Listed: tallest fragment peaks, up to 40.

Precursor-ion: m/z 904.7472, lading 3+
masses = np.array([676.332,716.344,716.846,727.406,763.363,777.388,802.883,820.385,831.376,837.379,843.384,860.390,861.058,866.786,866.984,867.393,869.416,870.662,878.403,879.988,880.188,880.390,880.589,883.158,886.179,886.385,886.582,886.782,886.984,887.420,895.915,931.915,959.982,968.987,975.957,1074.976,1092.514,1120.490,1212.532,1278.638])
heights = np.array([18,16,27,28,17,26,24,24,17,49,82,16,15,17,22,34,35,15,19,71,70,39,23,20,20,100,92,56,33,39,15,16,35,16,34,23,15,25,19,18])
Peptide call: [Acetyl]-AAPGPGAGAASGGASGGGAGAGGGASAGSGSSGVGGR
Est. probability: 60%
Assigned peaks: y(35)^3+ = 843.384 | y(10) = 820.385 | y(30)^2+ = 1074.976 | y(8) = 676.332 | b(10) = 763.363 | y(26)^2+ = 931.915

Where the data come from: The material is from Mus musculus. Recorded for this sample: strain: mouse embryonic stem cells; material: nuclear extract; treatment: DSSO cross-linking; extract: anti-ARID1A immunoprecipitation, high-pH reversed-phase fractionated. The digest was prepared with trypsin. These are CID spectra acquired on Orbitrap Fusion Lumos.